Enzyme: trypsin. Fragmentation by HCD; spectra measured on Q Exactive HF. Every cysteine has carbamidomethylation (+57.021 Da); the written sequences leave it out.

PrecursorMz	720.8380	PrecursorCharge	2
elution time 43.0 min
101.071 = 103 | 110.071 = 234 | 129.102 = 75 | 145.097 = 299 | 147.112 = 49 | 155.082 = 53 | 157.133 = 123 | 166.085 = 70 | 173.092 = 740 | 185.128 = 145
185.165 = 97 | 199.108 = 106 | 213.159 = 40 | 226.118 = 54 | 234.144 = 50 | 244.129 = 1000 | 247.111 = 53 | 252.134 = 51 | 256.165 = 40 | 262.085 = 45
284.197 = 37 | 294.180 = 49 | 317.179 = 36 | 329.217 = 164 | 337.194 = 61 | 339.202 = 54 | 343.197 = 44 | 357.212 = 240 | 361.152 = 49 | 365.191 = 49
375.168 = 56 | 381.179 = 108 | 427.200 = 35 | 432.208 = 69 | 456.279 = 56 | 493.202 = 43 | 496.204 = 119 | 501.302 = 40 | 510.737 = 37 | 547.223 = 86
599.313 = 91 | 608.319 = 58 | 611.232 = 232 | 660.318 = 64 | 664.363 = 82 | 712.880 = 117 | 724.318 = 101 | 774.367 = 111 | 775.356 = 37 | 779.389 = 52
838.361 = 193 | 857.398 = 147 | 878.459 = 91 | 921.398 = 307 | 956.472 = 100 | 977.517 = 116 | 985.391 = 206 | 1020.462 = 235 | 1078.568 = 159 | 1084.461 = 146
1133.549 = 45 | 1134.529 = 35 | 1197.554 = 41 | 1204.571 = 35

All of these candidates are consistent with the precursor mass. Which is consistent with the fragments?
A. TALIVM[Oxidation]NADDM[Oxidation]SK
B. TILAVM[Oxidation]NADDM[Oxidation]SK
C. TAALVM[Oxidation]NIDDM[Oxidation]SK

C fits best.

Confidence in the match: 0.99
Fragment ions: y1-H2O (129.102) | a2 (145.097) | y1 (147.112) | b2-H2O (155.082) | int. AL-CO (157.133) | b2 (173.092) | int. AL (185.128) | int. LV-CO (185.165) | int. LV (213.159) | b3-H2O (226.118) | y2 (234.144) | b3 (244.129) | int. VM[Oxidation] (247.111) | int. AAL (256.165) | int. M[Oxidation]N (262.085) | int. ALV (284.197) | y3-CH4SO (317.179) | a4 (329.217) | b4-H2O (339.202) | b4 (357.212) | int. VM[Oxidation]N (361.152) | int. M[Oxidation]NI (375.168) | y3 (381.179) | y4-CH4SO (432.208) | b5 (456.279) | y8²⁺ (493.202) | y4 (496.204) | y5 (611.232) | y6-CH4SO (660.318) | y6 (724.318) | y7 (838.361) | y8-CH4SO (921.398) | y8 (985.391) | y9-CH4SO (1020.462) | y9 (1084.461) | y10-CH4SO (1133.549) | y10 (1197.554)